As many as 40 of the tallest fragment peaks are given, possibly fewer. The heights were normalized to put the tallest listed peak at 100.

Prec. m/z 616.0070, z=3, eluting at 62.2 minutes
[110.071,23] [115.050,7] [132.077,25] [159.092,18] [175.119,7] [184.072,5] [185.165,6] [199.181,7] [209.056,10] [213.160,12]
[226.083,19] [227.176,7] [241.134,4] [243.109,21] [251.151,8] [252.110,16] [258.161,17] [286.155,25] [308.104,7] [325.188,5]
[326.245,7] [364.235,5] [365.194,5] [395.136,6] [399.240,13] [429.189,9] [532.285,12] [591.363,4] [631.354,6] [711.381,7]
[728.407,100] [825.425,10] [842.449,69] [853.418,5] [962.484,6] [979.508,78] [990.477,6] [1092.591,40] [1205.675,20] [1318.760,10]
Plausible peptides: {"NQWVIIIHNPVQTQR": "99%"}
Modified residues: none
Precursor mass error: -1.0 ppm
Share of listed intensity explained: 88%
Bonds covered: 11 of 14
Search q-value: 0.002
From protein: Uncharacterized protein YjdH (yjdH, O31649)
Protein positions: 107-121
Neutral mass: 1844.999 Da
Order not shown by the fragments: N1-Q2, Q12-Q14
Labelled peaks:
| m/z | ion |
|---|---|
| 175.119 | y1 |
| 532.285 | y4 |
| 631.354 | y5 |
| 728.407 | y6 |
| 842.449 | y7 |
| 979.508 | y8 |
| 1092.591 | y9 |
| 1205.675 | y10 |
| 1318.760 | y11 |
| 243.109 | b2 |
| 429.189 | b3 |
| 711.381 | y6-NH3 |
| 825.425 | y7-NH3 |
| 962.484 | y8-NH3 |
| 226.083 | b2-NH3 |
| 185.165 | internal VI-CO |
| 199.181 | internal II-CO |
| 213.160 | internal VI |
| 227.176 | internal II |
| 251.151 | internal IH |
| 252.110 | internal HN |
| 258.161 | internal WV-CO |
| 286.155 | internal WV |
| 325.188 | internal PVQ |
| 326.245 | internal VII |
| 364.235 | internal IIH |
| 365.194 | internal IHN |
| 399.240 | internal WVI |
| 110.071 | immonium H |
| 159.092 | immonium W |

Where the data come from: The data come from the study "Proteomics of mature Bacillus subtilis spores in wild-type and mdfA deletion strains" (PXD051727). Source organism: Bacillus subtilis PY79. Sample details: strain: PY79; material: mature spores; extract: high pH reversed-phase peptide fraction; fraction: 6. Proteins were proteolysed with trypsin. Instrument used: Orbitrap Fusion.